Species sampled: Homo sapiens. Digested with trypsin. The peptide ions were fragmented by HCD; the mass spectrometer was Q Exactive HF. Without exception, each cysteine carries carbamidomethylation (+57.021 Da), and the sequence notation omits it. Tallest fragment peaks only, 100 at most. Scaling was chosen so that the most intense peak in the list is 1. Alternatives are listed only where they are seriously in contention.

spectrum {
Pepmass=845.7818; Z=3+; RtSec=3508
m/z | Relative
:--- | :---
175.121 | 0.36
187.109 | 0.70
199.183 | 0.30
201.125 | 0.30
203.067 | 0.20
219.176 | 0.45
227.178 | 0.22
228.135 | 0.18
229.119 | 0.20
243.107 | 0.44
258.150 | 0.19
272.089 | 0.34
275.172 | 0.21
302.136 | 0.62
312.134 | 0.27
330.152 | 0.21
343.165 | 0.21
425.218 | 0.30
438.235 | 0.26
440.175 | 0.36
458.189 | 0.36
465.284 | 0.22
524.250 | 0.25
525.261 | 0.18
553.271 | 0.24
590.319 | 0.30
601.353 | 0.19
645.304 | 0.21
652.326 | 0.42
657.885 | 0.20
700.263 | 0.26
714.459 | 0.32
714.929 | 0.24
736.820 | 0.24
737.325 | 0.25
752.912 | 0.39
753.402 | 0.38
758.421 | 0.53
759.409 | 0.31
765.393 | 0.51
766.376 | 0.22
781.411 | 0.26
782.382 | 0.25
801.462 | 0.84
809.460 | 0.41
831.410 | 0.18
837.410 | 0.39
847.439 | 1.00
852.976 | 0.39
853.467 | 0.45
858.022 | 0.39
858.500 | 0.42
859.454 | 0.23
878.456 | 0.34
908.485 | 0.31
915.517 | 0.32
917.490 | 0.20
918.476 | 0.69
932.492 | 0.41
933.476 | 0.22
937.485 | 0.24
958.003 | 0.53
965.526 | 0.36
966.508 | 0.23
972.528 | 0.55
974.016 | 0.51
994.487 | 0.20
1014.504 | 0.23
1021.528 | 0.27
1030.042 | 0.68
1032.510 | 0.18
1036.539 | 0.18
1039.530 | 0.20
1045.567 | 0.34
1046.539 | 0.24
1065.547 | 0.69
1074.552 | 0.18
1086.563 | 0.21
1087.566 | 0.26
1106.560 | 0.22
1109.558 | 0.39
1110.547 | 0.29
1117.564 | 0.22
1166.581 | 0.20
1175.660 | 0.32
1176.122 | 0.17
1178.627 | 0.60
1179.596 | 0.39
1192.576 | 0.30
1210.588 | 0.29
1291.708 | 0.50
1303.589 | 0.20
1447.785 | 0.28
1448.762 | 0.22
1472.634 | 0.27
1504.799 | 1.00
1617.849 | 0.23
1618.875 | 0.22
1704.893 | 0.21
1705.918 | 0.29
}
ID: SVDSSINQSIGGVILFHETLYQK
Assignment confidence: 0.99
Monoisotopic mass: 2534.3017 Da
Precursor mass error: +8.6 ppm
Backbone bonds with an ion: 14 of 22
Fragment ions: 1504.799 y13, 187.109 b2, 1065.547 y8, 918.476 y7, 302.136 b3, 1178.627 y9, 974.016 y17²⁺, 1291.708 y10, 809.460 y14²⁺, 852.976 y15²⁺, 752.912 y13²⁺, 458.189 b5-H2O, 965.526 y17-NH3²⁺, 908.485 y16-NH3²⁺, 1447.785 y12, 438.235 y3, 781.411 y6, 1617.849 b16, 933.476 b18-H2O²⁺, 275.172 y2, 1166.581 y21-NH3²⁺, 258.150 y2-NH3, 228.135 int IGG